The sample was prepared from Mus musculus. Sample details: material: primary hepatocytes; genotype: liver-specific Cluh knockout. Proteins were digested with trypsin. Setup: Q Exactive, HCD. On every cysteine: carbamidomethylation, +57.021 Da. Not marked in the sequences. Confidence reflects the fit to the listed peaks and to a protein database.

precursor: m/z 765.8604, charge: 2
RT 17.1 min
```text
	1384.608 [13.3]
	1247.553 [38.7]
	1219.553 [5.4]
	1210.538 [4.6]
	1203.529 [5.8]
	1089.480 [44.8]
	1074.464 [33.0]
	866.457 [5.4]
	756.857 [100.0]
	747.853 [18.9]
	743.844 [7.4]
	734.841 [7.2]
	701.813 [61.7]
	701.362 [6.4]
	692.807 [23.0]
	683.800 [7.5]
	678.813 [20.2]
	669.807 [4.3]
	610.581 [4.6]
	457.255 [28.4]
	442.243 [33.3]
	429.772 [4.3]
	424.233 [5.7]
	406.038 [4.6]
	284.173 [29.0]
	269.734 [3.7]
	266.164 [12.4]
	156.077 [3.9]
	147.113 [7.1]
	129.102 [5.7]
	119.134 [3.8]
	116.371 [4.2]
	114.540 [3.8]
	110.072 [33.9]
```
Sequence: ATQRPPYCDGTHK
How sure: 90%
Modifications: only the fixed ones
Monoisotopic mass: 1529.7045 Da
Precursor mass error: +1.1 ppm
Explained intensity: 71%
Bond coverage: 4 of 12
Species: Mus musculus
Assignments:
```text
	1384.608 [13.3] [b12]
	1247.553 [38.7] [b11]
	1219.553 [5.4] [a11]
	1210.538 [4.6] [n/a]
	1203.529 [5.8] [n/a]
	1089.480 [44.8] [b9]
	1074.464 [33.0] [y9]
	866.457 [5.4] [n/a]
	756.857 [100.0] [p-18^2]
	747.853 [18.9] [n/a]
	743.844 [7.4] [n/a]
	734.841 [7.2] [n/a]
	701.813 [61.7] [n/a]
	701.362 [6.4] [n/a]
	692.807 [23.0] [b12^2]
	683.800 [7.5] [b12-18^2]
	678.813 [20.2] [n/a]
	669.807 [4.3] [n/a]
	610.581 [4.6] [n/a]
	457.255 [28.4] [b4]
	442.243 [33.3] [y4]
	429.772 [4.3] [n/a]
	424.233 [5.7] [y4-18]
	406.038 [4.6] [n/a]
	284.173 [29.0] [y2]
	269.734 [3.7] [n/a]
	266.164 [12.4] [y2-18]
	156.077 [3.9] [n/a]
	147.113 [7.1] [y1]
	129.102 [5.7] [y1-18]
	119.134 [3.8] [n/a]
	116.371 [4.2] [n/a]
	114.540 [3.8] [n/a]
	110.072 [33.9] [immonium H]
```